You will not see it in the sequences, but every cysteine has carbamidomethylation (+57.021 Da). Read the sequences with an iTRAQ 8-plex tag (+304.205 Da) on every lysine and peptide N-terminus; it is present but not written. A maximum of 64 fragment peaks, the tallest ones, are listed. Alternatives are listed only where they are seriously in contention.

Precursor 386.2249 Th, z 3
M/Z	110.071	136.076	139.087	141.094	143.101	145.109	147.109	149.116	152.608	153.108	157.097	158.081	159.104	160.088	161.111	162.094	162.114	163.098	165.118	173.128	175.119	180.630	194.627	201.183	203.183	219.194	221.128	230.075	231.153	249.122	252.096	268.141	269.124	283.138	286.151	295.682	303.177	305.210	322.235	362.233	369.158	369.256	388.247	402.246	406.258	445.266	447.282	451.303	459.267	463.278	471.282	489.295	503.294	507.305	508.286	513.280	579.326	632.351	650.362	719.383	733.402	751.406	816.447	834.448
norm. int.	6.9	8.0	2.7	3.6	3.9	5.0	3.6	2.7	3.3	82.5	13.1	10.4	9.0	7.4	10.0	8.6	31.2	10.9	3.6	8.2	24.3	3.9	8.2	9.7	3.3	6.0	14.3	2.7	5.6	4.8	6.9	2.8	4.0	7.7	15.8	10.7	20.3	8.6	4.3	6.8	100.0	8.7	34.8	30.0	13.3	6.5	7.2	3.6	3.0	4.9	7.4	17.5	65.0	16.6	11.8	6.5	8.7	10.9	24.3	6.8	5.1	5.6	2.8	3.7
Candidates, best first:
1) TTFTVQR - 0.99
Precursor error: -2.2 ppm
Backbone bonds with an ion: 6 of 6
Source protein: Uncharacterized protein (PTTT1_LOCUS765, A0A8J9WZ54)
Location: 196-202
Neutral mass: 1155.653 Da
Peaks accounted for: {"y4+": 503.29, "y3+": 402.25, "y1+": 175.12, "y5+": 650.36, "y2+": 303.18, "b2-H2O+": 489.30, "b2+": 507.31, "y2-NH3+": 286.15, "b1+": 406.26, "y5-H2O+": 632.35, "whole tag": 305.21, "y6+": 751.41, "y6-H2O+": 733.40}

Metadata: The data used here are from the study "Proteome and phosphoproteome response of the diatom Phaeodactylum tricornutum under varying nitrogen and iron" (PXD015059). Source organism: Phaeodactylum tricornutum. Conditions of this sample: material: cells. Cleavage enzyme: trypsin. Spectrometer: LTQ Orbitrap Velos.